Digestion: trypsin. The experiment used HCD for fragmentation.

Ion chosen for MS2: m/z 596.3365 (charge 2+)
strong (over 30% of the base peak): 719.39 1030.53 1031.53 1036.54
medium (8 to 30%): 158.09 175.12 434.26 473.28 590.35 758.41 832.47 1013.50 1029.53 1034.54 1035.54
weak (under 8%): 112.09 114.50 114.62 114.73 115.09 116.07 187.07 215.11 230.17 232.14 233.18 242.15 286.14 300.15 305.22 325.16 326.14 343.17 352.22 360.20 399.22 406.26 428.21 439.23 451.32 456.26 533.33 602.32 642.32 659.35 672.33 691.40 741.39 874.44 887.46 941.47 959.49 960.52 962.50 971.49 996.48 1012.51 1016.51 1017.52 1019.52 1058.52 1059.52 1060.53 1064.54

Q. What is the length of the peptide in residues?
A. It contains 8 residues.

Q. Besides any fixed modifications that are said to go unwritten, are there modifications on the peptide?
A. Yes - a TMTpro tag on the N-terminus.

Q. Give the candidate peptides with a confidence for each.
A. [+304.2071]-EVGELQGR
Probability correct: 0.99
Other contenders: -

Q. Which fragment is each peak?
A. 719.39 = b4+, 758.41 = y7+, 473.28 = y4+, 175.12 = y1+, 434.26 = b1+, 832.47 = b5+, 158.09 = y1-NH3+, 590.35 = b3+, 659.35 = y6+, 533.33 = b2+, 232.14 = y2+, 112.09 = imm R-NH3, 343.17 = y3-NH3+, 215.11 = y2-NH3+, 691.40 = a4+, 360.20 = y3+, 286.14 = internal VGE, 406.26 = a1+, 305.22 = intact tag, 456.26 = y4-NH3+, 300.15 = internal GEL, 741.39 = y7-NH3+, 399.22 = internal VGEL, 428.21 = internal GELQ, 602.32 = y5+, 642.32 = y6-NH3+

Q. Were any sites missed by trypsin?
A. None were missed.

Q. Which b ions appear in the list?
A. b1, b2, b3, b4 and b5.